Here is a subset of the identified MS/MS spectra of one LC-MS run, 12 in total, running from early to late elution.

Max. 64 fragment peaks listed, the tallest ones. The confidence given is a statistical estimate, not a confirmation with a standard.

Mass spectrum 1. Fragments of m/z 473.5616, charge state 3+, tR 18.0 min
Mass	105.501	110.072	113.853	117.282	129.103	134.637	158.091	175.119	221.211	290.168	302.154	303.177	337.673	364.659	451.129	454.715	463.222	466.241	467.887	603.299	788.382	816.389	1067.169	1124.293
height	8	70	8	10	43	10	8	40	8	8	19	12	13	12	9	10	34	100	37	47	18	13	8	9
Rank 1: KREC[Carbamidomethyl]GNAHYQR, secure, 99%
Calculated monoisotopic mass: 1417.6633 Da
Precursor mass error: -0.2 ppm
Share of listed intensity explained: 68%
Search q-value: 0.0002
Neutral mass: 1417.663 Da
What each peak is: [(175.119, "y1 +R"), (303.177, "y2 +Q"), (466.241, "y3 +Y"), (603.299, "y4 +H"), (302.154, "y4++"), (337.673, "y5++ +A"), (788.382, "y6 +N"), (158.091, "y1-NH3"), (364.659, "b6-NH3++"), (467.887, "p-NH3+++"), (110.072, "immonium H")]

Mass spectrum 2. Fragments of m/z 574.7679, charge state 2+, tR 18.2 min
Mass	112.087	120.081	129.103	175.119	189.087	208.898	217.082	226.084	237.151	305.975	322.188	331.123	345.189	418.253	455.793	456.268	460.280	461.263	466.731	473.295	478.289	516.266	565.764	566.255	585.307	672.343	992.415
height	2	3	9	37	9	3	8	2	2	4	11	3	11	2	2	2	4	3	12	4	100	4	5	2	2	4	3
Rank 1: SENESEAARR, secure, 99%
Calculated monoisotopic mass: 1147.5218 Da
Precursor mass error: -0.5 ppm
Share of listed intensity explained: 40%
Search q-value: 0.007
Neutral mass: 1147.521 Da
What each peak is: [(175.119, "y1 +R"), (473.295, "y4 +AAR"), (345.189, "y6++ +SE"), (466.731, "y8++ +NE"), (217.082, "b2 +SE"), (331.123, "b3 +N"), (456.268, "y4-NH3"), (585.307, "y5-NH3"), (672.343, "y6-NH3"), (189.087, "a2"), (565.764, "p-H2O++"), (566.255, "p-NH3++"), (112.087, "immonium R-NH3")]

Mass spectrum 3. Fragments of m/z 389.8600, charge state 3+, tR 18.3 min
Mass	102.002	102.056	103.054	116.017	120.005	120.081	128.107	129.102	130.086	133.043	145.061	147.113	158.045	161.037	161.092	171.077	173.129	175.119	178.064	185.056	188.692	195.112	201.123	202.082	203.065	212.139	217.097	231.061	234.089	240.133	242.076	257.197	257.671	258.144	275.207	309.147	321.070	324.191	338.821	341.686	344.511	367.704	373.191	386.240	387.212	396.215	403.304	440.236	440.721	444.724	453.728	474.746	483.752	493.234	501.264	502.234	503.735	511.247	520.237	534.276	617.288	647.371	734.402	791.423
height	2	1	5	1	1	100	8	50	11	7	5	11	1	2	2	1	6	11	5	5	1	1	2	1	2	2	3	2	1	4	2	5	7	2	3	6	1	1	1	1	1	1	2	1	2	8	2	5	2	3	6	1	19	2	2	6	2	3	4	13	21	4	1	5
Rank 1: FNDGSDEKKK, secure, 99%
Calculated monoisotopic mass: 1166.5568 Da
Precursor mass error: +1.2 ppm
Share of listed intensity explained: 60%
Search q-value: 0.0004
Neutral mass: 1166.558 Da
What each peak is: [(147.113, "y1 +K"), (275.207, "y2 +K"), (403.304, "y3 +K"), (647.371, "y5 +DE"), (324.191, "y5++"), (734.402, "y6 +S"), (367.704, "y6++"), (791.423, "y7 +G"), (396.215, "y7++"), (453.728, "y8++ +D"), (129.102, "y1-H2O"), (130.086, "y1-NH3"), (257.197, "y2-H2O"), (257.671, "y4-H2O++"), (387.212, "y7-H2O++"), (444.724, "y8-H2O++"), (145.061, "int(GS)"), (185.056, "int(SD-H2O)"), (203.065, "int(SD)"), (240.133, "int(EK-H2O)"), (258.144, "int(EK)"), (386.240, "int(EKK)"), (501.264, "int(DEKK)"), (102.056, "immonium E"), (120.081, "immonium F")]

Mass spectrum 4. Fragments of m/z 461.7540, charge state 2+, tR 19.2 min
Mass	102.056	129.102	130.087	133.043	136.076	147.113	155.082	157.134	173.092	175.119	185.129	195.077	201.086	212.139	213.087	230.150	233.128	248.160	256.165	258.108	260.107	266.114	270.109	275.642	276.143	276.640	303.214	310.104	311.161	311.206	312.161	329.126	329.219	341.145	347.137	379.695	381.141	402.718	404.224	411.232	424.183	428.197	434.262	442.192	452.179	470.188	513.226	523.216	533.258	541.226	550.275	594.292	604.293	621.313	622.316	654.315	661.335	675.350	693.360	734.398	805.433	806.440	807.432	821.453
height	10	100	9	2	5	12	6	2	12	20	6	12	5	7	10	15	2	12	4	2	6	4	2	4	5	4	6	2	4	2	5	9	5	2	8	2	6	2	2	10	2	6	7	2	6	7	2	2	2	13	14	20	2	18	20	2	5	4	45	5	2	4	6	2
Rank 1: TKVC[Carbamidomethyl]SVTK, secure, 99%
Calculated monoisotopic mass: 921.4954 Da
Precursor mass error: -2.1 ppm
Share of listed intensity explained: 50%
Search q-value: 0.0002
Neutral mass: 921.493 Da
What each peak is: [(147.113, "y1 +K"), (248.160, "y2 +T"), (434.262, "y4 +SV"), (594.292, "y5 +C[Carbamidomethyl]"), (693.360, "y6 +V"), (821.453, "y7 +K"), (411.232, "y7++"), (230.150, "b2 +TK"), (329.219, "b3 +V"), (675.350, "b6 +C[Carbamidomethyl]SV"), (129.102, "y1-H2O"), (130.087, "y1-NH3"), (402.718, "y7-NH3++"), (212.139, "b2-H2O"), (311.206, "b3-H2O"), (379.695, "b7-H2O++"), (329.126, "int(VC[Carbamidomethyl]S-H2O)"), (347.137, "int(VC[Carbamidomethyl]S)"), (133.043, "immonium C(cam)")]

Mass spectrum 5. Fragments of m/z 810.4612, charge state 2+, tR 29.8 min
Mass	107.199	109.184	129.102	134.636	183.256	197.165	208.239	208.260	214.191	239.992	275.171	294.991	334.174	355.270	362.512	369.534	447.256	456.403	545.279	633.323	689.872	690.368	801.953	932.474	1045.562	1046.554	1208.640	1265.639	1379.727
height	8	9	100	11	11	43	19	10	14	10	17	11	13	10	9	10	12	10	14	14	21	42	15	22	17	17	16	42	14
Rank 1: KILGYINTGKQEGAK, probable, 90%
Calculated monoisotopic mass: 1618.9043 Da
Precursor mass error: +2.2 ppm
Share of listed intensity explained: 56%
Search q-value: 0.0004
Neutral mass: 1618.908 Da
What each peak is: [(275.171, "y3 +GAK"), (932.474, "y9"), (1045.562, "y10 +I"), (1208.640, "y11 +Y"), (1265.639, "y12 +G"), (633.323, "y12++"), (689.872, "y13++ +L"), (355.270, "b3 +KIL"), (129.102, "y1-H2O"), (214.191, "a2"), (801.953, "p-NH3++"), (334.174, "int(LGY)"), (447.256, "int(ILGY)")]

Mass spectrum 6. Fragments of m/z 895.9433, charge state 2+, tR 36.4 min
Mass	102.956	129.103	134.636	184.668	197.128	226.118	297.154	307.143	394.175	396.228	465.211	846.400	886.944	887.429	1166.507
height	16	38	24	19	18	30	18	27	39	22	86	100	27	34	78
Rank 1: VPQATKAEMDAAIASC[Carbamidomethyl]K, probable, 90%
Calculated monoisotopic mass: 1789.8703 Da
Precursor mass error: +1.0 ppm
Share of listed intensity explained: 90%
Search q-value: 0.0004
Neutral mass: 1789.872 Da
What each peak is: [(307.143, "y2 +C[Carbamidomethyl]K"), (394.175, "y3 +S"), (465.211, "y4 +A"), (1166.507, "y11"), (846.400, "y16++"), (197.128, "b2 +VP"), (396.228, "b4 +QA"), (129.103, "y1-H2O"), (886.944, "p-H2O++"), (887.429, "p-NH3++"), (226.118, "int(PQ)"), (297.154, "int(PQA)")]

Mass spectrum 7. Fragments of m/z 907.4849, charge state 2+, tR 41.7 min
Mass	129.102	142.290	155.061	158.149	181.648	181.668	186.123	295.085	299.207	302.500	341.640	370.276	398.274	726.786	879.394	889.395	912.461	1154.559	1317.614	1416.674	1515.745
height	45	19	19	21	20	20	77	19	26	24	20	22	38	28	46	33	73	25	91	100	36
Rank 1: GKIVVYNQPYINYSR, probable, 90%
Calculated monoisotopic mass: 1812.9523 Da
Precursor mass error: +1.6 ppm
Share of listed intensity explained: 58%
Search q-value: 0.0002
Neutral mass: 1812.955 Da
What each peak is: [(912.461, "y7"), (1154.559, "y9 +NQ"), (1317.614, "y10 +Y"), (1416.674, "y11 +V"), (1515.745, "y12 +V"), (186.123, "b2 +GK"), (299.207, "b3 +I"), (398.274, "b4 +V")]

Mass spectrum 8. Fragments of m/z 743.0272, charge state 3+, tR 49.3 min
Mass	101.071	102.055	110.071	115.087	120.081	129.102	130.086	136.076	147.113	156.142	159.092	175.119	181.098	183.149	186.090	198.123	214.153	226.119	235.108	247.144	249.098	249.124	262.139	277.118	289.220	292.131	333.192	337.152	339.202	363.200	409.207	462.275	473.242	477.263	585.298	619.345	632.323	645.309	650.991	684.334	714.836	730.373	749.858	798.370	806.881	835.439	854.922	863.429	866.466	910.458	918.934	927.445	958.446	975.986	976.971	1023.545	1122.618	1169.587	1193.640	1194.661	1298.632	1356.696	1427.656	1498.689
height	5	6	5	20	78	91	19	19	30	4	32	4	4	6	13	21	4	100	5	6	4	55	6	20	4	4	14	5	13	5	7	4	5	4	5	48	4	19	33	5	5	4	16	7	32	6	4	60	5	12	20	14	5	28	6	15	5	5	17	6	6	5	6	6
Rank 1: FEPQINAEESEIRYSTWK, secure, 99%
Calculated monoisotopic mass: 2226.0593 Da
Precursor mass error: +0.2 ppm
Share of listed intensity explained: 73%
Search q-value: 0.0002
Neutral mass: 2226.060 Da
What each peak is: [(147.113, "y1 +K"), (333.192, "y2 +W"), (684.334, "y5 +YST"), (477.263, "y7++ +IR"), (1169.587, "y9 +SE"), (585.298, "y9++"), (1298.632, "y10 +E"), (1427.656, "y11 +E"), (1498.689, "y12 +A"), (749.858, "y12++"), (806.881, "y13++ +N"), (863.429, "y14++ +I"), (927.445, "y15++ +Q"), (975.986, "y16++ +P"), (650.991, "y16+++"), (277.118, "b2 +FE"), (129.102, "y1-H2O"), (130.086, "y1-NH3"), (798.370, "y13-NH3++"), (854.922, "y14-NH3++"), (918.934, "y15-NH3++"), (249.124, "a2"), (198.123, "int(PQ-CO)"), (226.119, "int(PQ)"), (339.202, "int(PQI)"), (101.071, "immonium Q"), (102.055, "immonium E"), (120.081, "immonium F"), (136.076, "immonium Y"), (159.092, "immonium W")]

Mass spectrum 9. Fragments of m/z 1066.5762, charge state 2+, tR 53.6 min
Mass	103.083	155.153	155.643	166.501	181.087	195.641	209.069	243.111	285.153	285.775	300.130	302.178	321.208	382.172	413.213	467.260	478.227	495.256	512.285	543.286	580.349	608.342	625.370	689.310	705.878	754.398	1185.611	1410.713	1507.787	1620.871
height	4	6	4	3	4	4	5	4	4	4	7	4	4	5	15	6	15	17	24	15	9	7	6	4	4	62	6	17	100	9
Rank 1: IGNQVLPPGASLGNGLTPEAAR, probable, 90%
Calculated monoisotopic mass: 2131.1386 Da
Precursor mass error: -0.3 ppm
Share of listed intensity explained: 79%
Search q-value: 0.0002
Neutral mass: 2131.138 Da
What each peak is: [(543.286, "y5"), (1185.611, "y12"), (1410.713, "y15 +PGA"), (705.878, "y15++"), (1507.787, "y16 +P"), (754.398, "y16++"), (1620.871, "y17 +L"), (285.153, "b3 +IGN"), (413.213, "b4 +Q"), (512.285, "b5 +V"), (625.370, "b6 +L"), (495.256, "b5-NH3"), (608.342, "b6-NH3"), (243.111, "int(NQ)"), (300.130, "int(GNQ)")]

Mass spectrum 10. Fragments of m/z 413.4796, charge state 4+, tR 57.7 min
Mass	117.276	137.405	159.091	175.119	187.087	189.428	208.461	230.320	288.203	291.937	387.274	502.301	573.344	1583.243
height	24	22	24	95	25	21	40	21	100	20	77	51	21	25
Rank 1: AWEHIKELAADVLR, probable, 90%
Calculated monoisotopic mass: 1649.8889 Da
Precursor mass error: +0.2 ppm
Share of listed intensity explained: 65%
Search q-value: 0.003
Neutral mass: 1649.889 Da
What each peak is: [(175.119, "y1 +R"), (288.203, "y2 +L"), (387.274, "y3 +V"), (502.301, "y4 +D"), (573.344, "y5 +A"), (159.091, "immonium W")]

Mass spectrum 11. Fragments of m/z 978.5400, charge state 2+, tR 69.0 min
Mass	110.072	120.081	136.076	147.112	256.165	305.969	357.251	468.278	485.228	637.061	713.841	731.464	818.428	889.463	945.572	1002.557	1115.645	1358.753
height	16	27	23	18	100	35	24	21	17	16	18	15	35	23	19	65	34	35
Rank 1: AALVDQSGVLLAFADQPIK, probable, 90%
Calculated monoisotopic mass: 1955.0728 Da
Precursor mass error: -3.7 ppm
Share of listed intensity explained: 71%
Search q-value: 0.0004
Neutral mass: 1955.065 Da
What each peak is: [(147.112, "y1 +K"), (357.251, "y3 +PI"), (818.428, "y7"), (889.463, "y8 +A"), (1002.557, "y9 +L"), (1115.645, "y10 +L"), (1358.753, "y13 +SGV"), (256.165, "b3 +AAL"), (468.278, "y4-NH3"), (120.081, "immonium F")]

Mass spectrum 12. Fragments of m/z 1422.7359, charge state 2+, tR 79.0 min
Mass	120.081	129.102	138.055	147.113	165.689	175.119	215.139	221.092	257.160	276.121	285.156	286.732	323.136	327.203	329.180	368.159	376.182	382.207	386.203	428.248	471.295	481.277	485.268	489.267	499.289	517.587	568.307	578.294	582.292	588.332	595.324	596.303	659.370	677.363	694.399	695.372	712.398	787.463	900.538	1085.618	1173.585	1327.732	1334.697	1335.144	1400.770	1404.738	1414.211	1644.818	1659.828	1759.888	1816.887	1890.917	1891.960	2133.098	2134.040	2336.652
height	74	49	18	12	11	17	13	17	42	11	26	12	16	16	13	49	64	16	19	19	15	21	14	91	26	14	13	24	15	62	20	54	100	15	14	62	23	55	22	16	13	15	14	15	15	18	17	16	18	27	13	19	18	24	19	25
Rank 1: GAGVTLNVLEMTSEDLENALKAVINDK, secure, 99%
Calculated monoisotopic mass: 2843.4586 Da
Precursor mass error: -0.5 ppm
Share of listed intensity explained: 65%
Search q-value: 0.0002
Neutral mass: 2843.457 Da
What each peak is: [(147.113, "y1 +K"), (376.182, "y3 +ND"), (489.267, "y4 +I"), (588.332, "y5 +V"), (659.370, "y6 +A"), (787.463, "y7 +K"), (900.538, "y8 +L"), (1085.618, "y10 +NA"), (1327.732, "y12 +LE"), (1759.888, "y16"), (1890.917, "y17 +M"), (2133.098, "y19 +LE"), (1173.585, "y21++ +NV"), (285.156, "b4"), (386.203, "b5 +T"), (499.289, "b6 +L"), (712.398, "b8 +NV"), (129.102, "y1-H2O"), (481.277, "b6-H2O"), (595.324, "b7-H2O"), (596.303, "b7-NH3"), (694.399, "b8-H2O"), (695.372, "b8-NH3"), (257.160, "a4"), (1414.211, "p-NH3++"), (215.139, "int(TL)"), (327.203, "int(LNV)"), (329.180, "int(TLN)"), (428.248, "int(VTLN)")]

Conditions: The sample originates from Homo sapiens. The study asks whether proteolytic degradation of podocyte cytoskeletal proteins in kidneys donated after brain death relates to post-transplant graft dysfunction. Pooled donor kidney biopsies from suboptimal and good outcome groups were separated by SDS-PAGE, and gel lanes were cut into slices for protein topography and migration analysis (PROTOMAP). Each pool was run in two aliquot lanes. Sample details: run type: fraction series; material: kidney cortex biopsy, pooled; fraction: gel slice 13. Cleaved with trypsin. Instrument = Q Exactive HF.